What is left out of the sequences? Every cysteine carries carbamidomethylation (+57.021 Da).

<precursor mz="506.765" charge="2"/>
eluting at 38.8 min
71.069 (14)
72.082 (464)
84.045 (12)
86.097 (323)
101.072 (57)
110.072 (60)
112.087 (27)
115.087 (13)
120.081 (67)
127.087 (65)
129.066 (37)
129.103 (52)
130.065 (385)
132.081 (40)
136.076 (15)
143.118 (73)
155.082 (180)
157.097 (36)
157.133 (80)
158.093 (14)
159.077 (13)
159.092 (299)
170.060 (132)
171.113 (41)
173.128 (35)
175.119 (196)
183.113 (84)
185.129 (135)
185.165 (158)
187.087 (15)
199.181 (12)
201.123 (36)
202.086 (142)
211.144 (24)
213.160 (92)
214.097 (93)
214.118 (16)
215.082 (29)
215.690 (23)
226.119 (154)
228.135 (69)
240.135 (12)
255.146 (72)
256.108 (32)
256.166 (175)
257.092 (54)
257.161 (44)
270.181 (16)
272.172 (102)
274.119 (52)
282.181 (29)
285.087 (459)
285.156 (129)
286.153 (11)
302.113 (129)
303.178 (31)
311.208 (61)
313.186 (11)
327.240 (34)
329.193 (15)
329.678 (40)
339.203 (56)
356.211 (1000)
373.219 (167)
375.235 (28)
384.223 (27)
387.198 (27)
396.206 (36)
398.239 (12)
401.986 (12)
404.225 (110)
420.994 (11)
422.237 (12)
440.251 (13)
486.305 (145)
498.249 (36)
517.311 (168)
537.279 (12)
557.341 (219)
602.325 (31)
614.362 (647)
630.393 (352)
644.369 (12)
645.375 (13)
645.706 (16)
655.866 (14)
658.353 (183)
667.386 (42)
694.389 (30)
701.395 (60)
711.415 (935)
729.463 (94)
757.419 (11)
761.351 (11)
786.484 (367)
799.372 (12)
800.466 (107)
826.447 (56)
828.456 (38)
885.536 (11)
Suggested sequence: WDPGAITPR, firm
Modifications: none | Chemical formula: C46H69N13O13 | Calculated monoisotopic mass: 1011.5138 Da | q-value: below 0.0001 | Protein match: ChrR-like cupin domain-containing protein (FRAAL3379, Q0RKD5) | Protein positions: 49-57 | Order taken from the database: none
Fragment annotation: 86.097: imm L/I, 101.072: internal GA-CO, 112.087: imm R-NH3, 127.087: internal PG-CO, 129.066: internal GA, 155.082: internal PG, 157.133: internal AI-CO, 158.093: y1-NH3, 159.092: imm W, 175.119: y1, 185.129: internal AI, 226.119: internal PGA, 255.146: y2-NH3, 272.172: y2, 274.119: a2, 302.113: b2, 339.203: internal PGAI, 356.211: y7++, 373.219: y3, 440.251: internal PGAIT, 486.305: y4, 498.249: precursor-NH3++, 557.341: y5, 614.362: y6, 694.389: y7-NH3, 711.415: y7, 826.447: y8

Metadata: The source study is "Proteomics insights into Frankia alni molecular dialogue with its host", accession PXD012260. The sample material stems from Frankia alni ACN14a. Sample conditions: strain: ACN14a. Digestion of the proteins employed trypsin. The peptides were measured on Q Exactive.